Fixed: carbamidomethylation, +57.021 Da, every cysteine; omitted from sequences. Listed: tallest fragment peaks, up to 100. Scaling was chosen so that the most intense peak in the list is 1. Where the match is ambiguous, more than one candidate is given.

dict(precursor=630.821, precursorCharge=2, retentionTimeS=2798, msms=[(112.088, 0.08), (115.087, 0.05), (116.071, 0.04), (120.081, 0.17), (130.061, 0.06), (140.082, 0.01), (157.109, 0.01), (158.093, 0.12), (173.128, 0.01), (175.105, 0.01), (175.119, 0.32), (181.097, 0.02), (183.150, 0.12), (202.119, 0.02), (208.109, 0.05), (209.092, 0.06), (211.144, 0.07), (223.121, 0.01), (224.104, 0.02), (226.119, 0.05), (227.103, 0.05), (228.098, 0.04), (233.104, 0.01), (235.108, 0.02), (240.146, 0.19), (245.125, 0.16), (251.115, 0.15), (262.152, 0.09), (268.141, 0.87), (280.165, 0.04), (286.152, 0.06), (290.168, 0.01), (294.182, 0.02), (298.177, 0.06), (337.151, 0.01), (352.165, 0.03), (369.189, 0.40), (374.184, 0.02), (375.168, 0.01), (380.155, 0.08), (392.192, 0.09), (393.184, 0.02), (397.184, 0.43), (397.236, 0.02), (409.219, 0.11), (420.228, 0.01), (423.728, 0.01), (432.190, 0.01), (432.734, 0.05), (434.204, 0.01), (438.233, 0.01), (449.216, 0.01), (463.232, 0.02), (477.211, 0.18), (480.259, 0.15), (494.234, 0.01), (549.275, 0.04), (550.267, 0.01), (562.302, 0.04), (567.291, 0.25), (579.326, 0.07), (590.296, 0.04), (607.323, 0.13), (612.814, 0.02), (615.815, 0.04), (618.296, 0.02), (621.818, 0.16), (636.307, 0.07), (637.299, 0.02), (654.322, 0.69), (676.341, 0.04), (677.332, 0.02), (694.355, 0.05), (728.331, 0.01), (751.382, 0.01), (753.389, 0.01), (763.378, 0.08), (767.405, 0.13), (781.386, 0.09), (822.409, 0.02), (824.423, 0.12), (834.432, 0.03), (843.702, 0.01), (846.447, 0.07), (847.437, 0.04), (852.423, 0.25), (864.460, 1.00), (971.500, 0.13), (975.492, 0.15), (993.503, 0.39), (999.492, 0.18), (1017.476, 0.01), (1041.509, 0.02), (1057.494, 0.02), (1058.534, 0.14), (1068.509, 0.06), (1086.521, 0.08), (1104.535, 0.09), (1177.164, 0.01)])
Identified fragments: R-17 immonium (112.09); F immonium (120.08); y1-18 (157.11); y1-17 (158.09); y1 (175.12); int(PL-28) (183.15); int(EP-18) (209.09); int(PL) (211.14); int(EP) (227.10); int(FS) (235.11); a2 (240.15); y2-17 (245.13); b2-17 (251.12); y2 (262.15); b2 (268.14); int(PLS-18) (280.17); int(RE) (286.15); int(PLS) (298.18); a3 (369.19); b3-17 (380.16); y3-17 (392.19); b3 (397.18); y3 (409.22); y8-18(2+) (423.73); y8(2+) (432.73); y4-17 (463.23); b4-17 (477.21); y4 (480.26); b4 (494.23); y5-18 (549.28); y5-17 (550.27); y5 (567.29); a5 (579.33); b5-17 (590.30); b5 (607.32); precursor-18(2+) (621.82); y6-18 (636.31); y6-17 (637.30); y6 (654.32); b6-18 (676.34); b6-17 (677.33); b6 (694.36); a7 (753.39); b7-18 (763.38); y7 (767.41); b7 (781.39); a8 (824.42); y8-18 (846.45); y8-17 (847.44); b8 (852.42); y8 (864.46); a9 (971.50); y9-18 (975.49); y9 (993.50); b9 (999.49); a10 (1058.53); b10-18 (1068.51); b10 (1086.52)
Matches:
1. [-17.0265]-QREPLSSAFSR 99%
Formula: C54H85N17O18
Calculated monoisotopic mass: 1259.6258 Da
Bonds covered: 9 of 10
Protein match: Eukaryotic peptide chain release factor GTP-binding subunit ERF3B (GSPT2, Q8IYD1)
Protein positions: 40-50
Protein's organism: Homo sapiens

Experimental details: Sample species: Homo sapiens. The fragmentation method was HCD.